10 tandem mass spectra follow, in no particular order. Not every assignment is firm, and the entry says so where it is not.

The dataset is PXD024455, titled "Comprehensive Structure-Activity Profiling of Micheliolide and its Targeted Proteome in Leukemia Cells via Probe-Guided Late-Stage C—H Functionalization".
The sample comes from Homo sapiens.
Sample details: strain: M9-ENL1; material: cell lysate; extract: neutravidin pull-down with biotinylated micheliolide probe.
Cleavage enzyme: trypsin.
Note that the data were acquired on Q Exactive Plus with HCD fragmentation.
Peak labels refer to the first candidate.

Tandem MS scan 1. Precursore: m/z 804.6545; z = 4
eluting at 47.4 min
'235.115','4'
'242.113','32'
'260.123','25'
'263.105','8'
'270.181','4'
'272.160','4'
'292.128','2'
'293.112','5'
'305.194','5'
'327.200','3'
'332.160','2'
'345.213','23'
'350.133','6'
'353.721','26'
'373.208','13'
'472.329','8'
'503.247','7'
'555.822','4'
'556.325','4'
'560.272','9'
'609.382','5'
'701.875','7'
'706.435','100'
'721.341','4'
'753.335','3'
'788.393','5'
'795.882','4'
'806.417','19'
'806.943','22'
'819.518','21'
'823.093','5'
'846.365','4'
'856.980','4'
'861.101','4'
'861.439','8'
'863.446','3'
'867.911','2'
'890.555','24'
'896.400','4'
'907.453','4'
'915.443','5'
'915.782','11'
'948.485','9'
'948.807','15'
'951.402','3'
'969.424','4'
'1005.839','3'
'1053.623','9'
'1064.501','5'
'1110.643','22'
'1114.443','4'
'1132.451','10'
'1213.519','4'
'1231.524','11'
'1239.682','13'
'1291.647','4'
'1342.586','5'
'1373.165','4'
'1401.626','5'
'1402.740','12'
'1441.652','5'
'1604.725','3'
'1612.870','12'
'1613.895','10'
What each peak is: y4 (472.329); y5 (609.382); y5++ (305.194); y6 (706.435); y6++ (353.721); y7 (819.518); y8 (890.555); y9 (1053.623); y10 (1110.643); y10++ (555.822); y11 (1239.682); y12 (1402.740); y12++ (701.875); y14 (1612.870); y14++ (806.943); y24+++ (861.101); b3 (260.123); b4 (373.208); b26+++ (915.443); b3-H2O (242.113); a4 (345.213); internal-VM[Dioxidation] (263.105); internal-GIV (270.181); internal-TGI (272.160); internal-GYA (292.128); internal-YE (293.112); internal-YEG (350.133); internal-PIYE (503.247); internal-PIYEG (560.272); y10++ isotope (556.325); y24+++ isotope (861.439); b26+++ isotope (915.782)
Call: TTGIVM[Dioxidation]DSGDGVTHTVPIYEGYALPHAILR
Certainty: 0.35
Also possible: something else (0.65)

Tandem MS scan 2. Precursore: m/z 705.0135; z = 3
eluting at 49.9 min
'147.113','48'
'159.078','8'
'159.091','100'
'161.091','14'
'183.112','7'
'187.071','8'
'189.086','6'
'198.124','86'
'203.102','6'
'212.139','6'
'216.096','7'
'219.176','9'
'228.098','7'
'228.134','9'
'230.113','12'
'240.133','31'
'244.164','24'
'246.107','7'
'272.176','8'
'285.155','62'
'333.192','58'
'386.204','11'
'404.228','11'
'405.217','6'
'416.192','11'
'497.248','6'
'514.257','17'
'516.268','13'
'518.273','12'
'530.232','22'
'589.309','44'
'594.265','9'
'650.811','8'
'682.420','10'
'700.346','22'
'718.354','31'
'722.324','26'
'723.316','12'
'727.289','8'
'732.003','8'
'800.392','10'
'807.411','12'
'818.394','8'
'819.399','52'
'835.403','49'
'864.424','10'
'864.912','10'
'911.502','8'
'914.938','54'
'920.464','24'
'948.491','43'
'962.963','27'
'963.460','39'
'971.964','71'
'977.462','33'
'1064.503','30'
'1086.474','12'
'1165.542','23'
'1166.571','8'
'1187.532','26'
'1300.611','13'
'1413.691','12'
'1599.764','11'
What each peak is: y1 (147.113); y13 (1599.764); y13++ (800.392); y14++ (864.424); y15++ (914.938); b3 (285.155); b4 (386.204); b5 (514.257)
Call: NAVTQE[Carbamidomethyl]FGPVPDTARYYK
Certainty: 0.30
Also possible: NAVTQEFGPVPD[Carbamidomethyl]TARYYK (0.05); something else (0.65)

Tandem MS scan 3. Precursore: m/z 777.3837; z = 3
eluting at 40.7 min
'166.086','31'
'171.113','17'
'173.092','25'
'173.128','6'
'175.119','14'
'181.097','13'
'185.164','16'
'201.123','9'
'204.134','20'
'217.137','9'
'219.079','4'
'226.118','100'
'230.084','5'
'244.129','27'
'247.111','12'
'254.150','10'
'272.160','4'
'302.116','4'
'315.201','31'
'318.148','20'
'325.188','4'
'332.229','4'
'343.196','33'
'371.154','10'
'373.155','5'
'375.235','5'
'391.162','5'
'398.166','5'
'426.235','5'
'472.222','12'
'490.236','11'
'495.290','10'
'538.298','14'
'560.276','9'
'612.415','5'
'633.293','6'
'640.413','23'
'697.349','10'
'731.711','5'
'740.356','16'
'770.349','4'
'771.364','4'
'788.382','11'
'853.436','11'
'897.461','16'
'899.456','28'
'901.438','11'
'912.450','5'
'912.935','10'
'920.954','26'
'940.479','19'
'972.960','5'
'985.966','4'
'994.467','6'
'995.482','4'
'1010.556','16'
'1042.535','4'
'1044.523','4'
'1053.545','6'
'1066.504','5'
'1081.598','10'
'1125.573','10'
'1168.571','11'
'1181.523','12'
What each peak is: y2 (204.134); y3 (375.235); y4 (538.298); y6 (740.356); y7 (853.436); y8 (940.479); y9 (1053.545); y10 (1168.571); y16++ (920.954); y17++ (994.467); b2 (173.092); b3 (244.129); b4 (343.196); b5 (490.236); y16-NH3++ (912.450); y17-NH3++ (985.966); b3-H2O (226.118); b4-H2O (325.188); b5-CH4SO (426.235); b5-H2O (472.222); a4 (315.201); internal-AV (171.113); internal-IS-CO (173.128); internal-IS (201.123); internal-VM[Oxidation] (247.111); internal-TAV-H2O (254.150); internal-TAV (272.160); internal-AVM[Oxidation] (318.148); internal-PDGQ (398.166)
Call: ATAVM[Oxidation]PDGQFKDISLSDYK[Carbamyl]GK
Certainty: 0.85
Also possible: something else (0.15)
Monoisotopic mass: 2329.1260 Da | Backbone bonds with an ion: 12 of 20

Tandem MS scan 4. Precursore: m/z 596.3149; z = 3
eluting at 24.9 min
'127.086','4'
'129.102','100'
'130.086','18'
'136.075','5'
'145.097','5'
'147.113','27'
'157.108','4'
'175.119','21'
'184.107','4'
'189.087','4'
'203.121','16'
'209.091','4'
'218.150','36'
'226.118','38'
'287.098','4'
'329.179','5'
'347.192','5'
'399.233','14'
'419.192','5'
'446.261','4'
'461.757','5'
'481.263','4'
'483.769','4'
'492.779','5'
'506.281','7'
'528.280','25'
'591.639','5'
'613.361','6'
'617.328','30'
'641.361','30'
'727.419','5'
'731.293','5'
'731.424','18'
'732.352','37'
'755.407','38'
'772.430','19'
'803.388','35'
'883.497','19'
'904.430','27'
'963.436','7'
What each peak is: y1 (147.113); y2 (218.150); y3 (347.192); y4 (446.261); y6 (617.328); y7 (732.352); y8 (803.388); y9 (904.430); b3 (399.233); b4 (528.280); b5 (641.361); b6 (755.407); b7 (883.497); b8++ (492.779); y1-H2O (129.102); y1-NH3 (130.086); y3-H2O (329.179); b2-NH3++ (127.086); b8-H2O++ (483.769); internal-N[Deamidated]GN (287.098)
Call: RIEELNKTAN[Deamidated]GNVEAK
Certainty: 0.98
Monoisotopic mass: 1785.9221 Da | Backbone bonds with an ion: 12 of 15

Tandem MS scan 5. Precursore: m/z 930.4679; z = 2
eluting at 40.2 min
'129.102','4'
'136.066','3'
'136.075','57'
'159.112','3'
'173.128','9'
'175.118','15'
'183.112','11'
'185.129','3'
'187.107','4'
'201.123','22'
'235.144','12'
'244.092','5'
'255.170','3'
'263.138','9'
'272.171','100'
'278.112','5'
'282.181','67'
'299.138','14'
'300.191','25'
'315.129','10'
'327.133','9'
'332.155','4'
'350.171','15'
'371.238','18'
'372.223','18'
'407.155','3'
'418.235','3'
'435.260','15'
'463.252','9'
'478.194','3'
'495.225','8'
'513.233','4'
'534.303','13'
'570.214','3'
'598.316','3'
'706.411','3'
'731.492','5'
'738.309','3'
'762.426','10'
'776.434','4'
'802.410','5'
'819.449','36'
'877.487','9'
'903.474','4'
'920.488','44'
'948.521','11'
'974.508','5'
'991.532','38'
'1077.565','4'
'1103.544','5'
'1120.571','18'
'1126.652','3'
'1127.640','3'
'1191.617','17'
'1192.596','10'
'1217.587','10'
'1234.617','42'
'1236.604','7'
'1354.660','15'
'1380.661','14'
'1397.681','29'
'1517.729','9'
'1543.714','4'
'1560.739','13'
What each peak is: y1 (175.118); y2 (272.171); y3 (371.238); y4 (534.303); y6 (762.426); y7 (819.449); y8 (920.488); y9 (991.532); y10 (1120.571); y11 (1234.617); y12 (1397.681); y13 (1560.739); b2 (201.123); b3 (300.191); b4 (463.252); y7-NH3 (802.410); y8-NH3 (903.474); y9-NH3 (974.508); y10-NH3 (1103.544); y11-NH3 (1217.587); y12-NH3 (1380.661); y13-NH3 (1543.714); b2-H2O (183.112); b3-H2O (282.181); a2 (173.128); a4 (435.260); internal-SV-CO (159.112); internal-SV (187.107); internal-VY-CO (235.144); internal-NE (244.092); internal-VY (263.138); internal-YN (278.112); internal-YY-CO (299.138); internal-NEA (315.129); internal-YY (327.133); internal-SVY (350.171); internal-YNE (407.155); internal-YNEA (478.194); internal-SVYY (513.233); internal-YYNE (570.214); imm. Y (136.075)
Call: ISVYYNEATGGK[Carbamyl]YVPR
Certainty: 0.90
Monoisotopic mass: 1858.9214 Da | Backbone bonds with an ion: 13 of 15

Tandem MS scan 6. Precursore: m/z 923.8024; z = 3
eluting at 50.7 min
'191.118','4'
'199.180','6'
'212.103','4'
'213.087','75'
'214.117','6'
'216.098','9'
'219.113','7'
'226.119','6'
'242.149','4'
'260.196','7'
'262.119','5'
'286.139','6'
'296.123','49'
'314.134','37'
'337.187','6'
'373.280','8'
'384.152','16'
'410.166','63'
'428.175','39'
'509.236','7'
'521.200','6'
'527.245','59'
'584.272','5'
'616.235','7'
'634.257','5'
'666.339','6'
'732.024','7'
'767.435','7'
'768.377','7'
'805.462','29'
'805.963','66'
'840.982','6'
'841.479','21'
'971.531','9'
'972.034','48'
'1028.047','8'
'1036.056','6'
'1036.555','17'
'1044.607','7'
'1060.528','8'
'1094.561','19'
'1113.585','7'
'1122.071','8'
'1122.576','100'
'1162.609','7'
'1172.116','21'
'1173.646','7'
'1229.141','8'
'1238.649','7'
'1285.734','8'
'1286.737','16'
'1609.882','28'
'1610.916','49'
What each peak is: y2 (260.196); y3 (373.280); y11 (1285.734); y14++ (805.462); y15++ (840.982); y18++ (971.531); y19++ (1036.056); y21++ (1122.071); b2 (213.087); b3 (314.134); b4 (428.175); b5 (527.245); b6 (584.272); y22-H2O++ (1162.609); b3-H2O (296.123); b4-H2O (410.166); b5-H2O (509.236); a3 (286.139); internal-FA-CO (191.118); internal-PN (212.103); internal-NV (214.117); internal-TN (216.098); internal-FA (219.113); internal-GGF (262.119)
Call: [Delta:H(2)C(2)]-DATNVGDEGGFAPNILENKEGLELLK
Certainty: 0.40
Also possible: something else (0.60)

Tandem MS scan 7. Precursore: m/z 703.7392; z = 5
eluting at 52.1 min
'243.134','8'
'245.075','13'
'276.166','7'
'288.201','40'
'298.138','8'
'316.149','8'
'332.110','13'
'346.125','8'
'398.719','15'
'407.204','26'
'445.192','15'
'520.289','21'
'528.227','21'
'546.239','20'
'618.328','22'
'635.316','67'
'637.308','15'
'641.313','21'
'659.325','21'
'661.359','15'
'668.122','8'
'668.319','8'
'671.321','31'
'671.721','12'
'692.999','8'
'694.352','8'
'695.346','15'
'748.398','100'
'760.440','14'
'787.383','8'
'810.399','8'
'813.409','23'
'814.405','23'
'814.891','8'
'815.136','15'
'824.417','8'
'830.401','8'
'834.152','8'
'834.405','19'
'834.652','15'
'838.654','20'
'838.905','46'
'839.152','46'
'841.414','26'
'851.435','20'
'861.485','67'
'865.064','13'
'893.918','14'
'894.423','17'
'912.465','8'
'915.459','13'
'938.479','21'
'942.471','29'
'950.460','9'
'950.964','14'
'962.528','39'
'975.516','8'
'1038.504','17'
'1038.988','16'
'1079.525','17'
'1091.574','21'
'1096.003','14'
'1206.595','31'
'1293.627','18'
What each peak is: y2 (288.201); y5 (694.352); y6 (841.414); y7 (942.471); y8 (1079.525); y9++ (637.308); y13++ (915.459); y15++ (1038.504); y16++ (1096.003); b7 (810.399)
Call: YPIEHGIITNWDDMEKIWH[Carbamidomethyl]HTFYNELR
Certainty: 0.35
Also possible: something else (0.65)

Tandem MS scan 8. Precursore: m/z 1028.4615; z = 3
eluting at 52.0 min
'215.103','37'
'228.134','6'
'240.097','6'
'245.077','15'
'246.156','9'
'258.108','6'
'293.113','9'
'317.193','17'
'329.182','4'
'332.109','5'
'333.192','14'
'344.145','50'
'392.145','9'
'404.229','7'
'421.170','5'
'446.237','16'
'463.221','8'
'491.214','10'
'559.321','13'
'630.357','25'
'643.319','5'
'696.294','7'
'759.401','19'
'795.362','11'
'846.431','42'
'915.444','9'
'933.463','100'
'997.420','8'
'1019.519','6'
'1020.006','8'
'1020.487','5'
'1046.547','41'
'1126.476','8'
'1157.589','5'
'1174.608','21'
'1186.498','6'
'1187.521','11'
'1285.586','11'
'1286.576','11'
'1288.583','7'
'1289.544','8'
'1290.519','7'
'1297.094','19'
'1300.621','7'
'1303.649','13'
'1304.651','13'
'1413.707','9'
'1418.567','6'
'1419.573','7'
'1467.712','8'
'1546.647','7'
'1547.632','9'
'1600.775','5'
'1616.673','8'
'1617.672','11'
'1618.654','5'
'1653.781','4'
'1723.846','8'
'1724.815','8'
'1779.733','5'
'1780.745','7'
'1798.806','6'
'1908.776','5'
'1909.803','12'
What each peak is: y2 (246.156); y3 (317.193); y4 (446.237); y5 (559.321); y6 (630.357); y7 (759.401); y8 (846.431); y9 (933.463); y10 (1046.547); y11 (1174.608); y12 (1303.649); b2 (215.103); b3 (344.145); b4 (491.214); b10 (1186.498); b14 (1616.673); b15 (1779.733); b16 (1908.776); y11-NH3 (1157.589); y12-H2O++ (643.319); a4 (463.221); internal-EQ-H2O (240.097); internal-DE (245.077); internal-EQ (258.108); internal-EY (293.113); internal-QLS (329.182); internal-SDE (332.109); internal-DEF (392.145); internal-YEQ (421.170); internal-PLC[Carbamidomethyl]GHM (696.294); y12 isotope (1304.651); b14 isotope (1617.672); b15 isotope (1780.745)
Call: VDEFPLC[Carbamidomethyl]GHMVSDEYEQLSSEALEAAR via the M+1 peak
Certainty: 0.85
Also possible: something else (0.15)
Monoisotopic mass: 3081.3696 Da | Backbone bonds with an ion: 16 of 26

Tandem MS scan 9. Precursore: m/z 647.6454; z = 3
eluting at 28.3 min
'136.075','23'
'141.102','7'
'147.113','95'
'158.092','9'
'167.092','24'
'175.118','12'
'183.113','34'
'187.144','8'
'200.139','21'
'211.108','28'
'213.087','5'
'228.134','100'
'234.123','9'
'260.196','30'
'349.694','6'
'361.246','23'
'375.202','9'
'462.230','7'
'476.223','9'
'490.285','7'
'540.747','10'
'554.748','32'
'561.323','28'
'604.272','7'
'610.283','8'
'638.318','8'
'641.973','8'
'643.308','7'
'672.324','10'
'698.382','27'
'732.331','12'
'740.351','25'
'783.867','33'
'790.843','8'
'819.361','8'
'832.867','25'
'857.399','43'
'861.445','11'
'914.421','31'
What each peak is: y1 (147.113); y2 (260.196); y3 (361.246); y4 (490.285); y5 (561.323); y6 (698.382); y6++ (349.694); y7 (861.445); y11++ (643.308); y12++ (740.351); y13++ (783.867); y14++ (857.399); y15++ (914.421); b2 (228.134); b3 (375.202); b4 (462.230); b8++ (476.223); b9++ (540.747); b13++ (790.843); b2-NH3 (211.108); a2 (200.139); precursor-NH3+++ (641.973); imm. Y (136.075)
Call: LNFSH[Carbamidomethyl]GTHEYHAETIK
Certainty: 0.45
Also possible: LNFSHGTH[Carbamidomethyl]EYHAETIK (0.25); something else (0.30)

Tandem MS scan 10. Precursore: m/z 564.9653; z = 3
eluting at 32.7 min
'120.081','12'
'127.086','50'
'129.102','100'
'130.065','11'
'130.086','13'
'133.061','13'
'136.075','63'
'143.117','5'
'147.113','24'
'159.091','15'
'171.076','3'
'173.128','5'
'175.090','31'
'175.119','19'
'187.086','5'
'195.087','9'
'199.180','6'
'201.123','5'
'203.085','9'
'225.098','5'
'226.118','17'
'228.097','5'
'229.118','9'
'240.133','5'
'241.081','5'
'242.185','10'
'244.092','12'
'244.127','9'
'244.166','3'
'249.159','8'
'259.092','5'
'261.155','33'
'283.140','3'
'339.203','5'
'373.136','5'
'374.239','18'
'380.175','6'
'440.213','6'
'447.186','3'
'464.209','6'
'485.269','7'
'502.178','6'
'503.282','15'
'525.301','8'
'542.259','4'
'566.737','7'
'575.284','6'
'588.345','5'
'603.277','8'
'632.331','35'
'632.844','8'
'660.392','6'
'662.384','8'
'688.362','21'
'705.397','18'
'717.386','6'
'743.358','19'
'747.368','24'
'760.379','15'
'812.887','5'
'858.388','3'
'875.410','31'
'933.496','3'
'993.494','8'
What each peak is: y1 (147.113); y2 (261.155); y3 (374.239); y4 (503.282); y5 (632.331); y6 (760.379); y7 (875.410); b2 (242.185); b5 (705.397); b7 (933.496); y1-H2O (129.102); y1-NH3 (130.086); y2-NH3 (244.127); y4-H2O (485.269); y6-NH3 (743.358); y7-NH3 (858.388); b4-NH3 (525.301); b5-NH3 (688.362); internal-ID-CO (201.123); internal-ID (229.118); internal-EE-H2O (241.081); internal-DQ (244.092); internal-EE (259.092); internal-DQE (373.136); internal-DQEE (502.178); imm. Y (136.075)
Call: IKEK[Carbamyl]YIDQEELNK
Certainty: 0.85
Also possible: something else (0.15)
Monoisotopic mass: 1691.8730 Da | Backbone bonds with an ion: 9 of 12